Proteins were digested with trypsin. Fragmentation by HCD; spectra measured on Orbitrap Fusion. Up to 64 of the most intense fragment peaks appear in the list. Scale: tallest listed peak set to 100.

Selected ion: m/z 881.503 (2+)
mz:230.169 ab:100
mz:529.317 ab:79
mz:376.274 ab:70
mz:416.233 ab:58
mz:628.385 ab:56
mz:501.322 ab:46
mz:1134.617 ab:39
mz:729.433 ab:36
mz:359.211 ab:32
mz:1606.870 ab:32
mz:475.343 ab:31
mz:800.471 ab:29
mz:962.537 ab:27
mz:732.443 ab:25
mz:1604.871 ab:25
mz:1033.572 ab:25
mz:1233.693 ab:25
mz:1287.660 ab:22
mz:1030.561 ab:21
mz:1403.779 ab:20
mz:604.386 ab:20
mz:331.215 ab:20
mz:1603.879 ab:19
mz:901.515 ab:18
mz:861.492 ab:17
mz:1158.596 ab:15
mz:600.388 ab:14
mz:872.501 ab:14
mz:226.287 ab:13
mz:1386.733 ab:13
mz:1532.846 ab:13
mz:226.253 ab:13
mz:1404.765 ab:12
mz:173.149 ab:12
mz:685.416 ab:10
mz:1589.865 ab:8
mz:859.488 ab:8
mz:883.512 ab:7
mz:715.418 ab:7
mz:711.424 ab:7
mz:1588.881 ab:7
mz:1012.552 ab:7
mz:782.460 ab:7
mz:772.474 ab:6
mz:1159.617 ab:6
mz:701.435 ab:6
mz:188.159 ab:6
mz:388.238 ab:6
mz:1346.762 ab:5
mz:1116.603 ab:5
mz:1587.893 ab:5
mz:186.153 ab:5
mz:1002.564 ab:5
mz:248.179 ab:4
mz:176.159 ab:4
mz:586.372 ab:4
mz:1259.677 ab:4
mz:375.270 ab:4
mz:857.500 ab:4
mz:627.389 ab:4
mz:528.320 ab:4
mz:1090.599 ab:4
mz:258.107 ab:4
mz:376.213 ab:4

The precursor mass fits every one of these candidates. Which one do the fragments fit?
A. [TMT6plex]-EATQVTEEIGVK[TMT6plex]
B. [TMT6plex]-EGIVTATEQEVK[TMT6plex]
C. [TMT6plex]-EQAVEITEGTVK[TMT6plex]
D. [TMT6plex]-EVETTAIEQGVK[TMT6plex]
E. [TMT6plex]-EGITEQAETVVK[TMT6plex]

The answer is [TMT6plex]-EGIVTATEQEVK[TMT6plex], option B. The b and y ion matches total 7 for A, 21 for B, 6 for C, 6 for D and 10 for E.

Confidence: 99%
Peak labels:
230.17 intact tag
258.11 EQ internal
331.22 a1
359.21 b1
376.27 y1
388.24 a2
416.23 b2
475.34 y2
501.32 a3
529.32 b3
586.37 y3-18
600.39 a4
604.39 y3
628.39 b4
701.44 a5
711.42 b5-18
715.42 y4-17
729.43 b5
732.44 y4
772.47 a6
782.46 b6-18
800.47 b6
861.49 y5
872.50 parent-18^2+
883.51 b7-18
901.52 b7
962.54 y6
1002.56 a8
1012.55 b8-18
1030.56 b8
1033.57 y7
1116.60 y8-18
1134.62 y8
1233.69 y9
1287.66 b10
1346.76 y10
1386.73 b11
1403.78 y11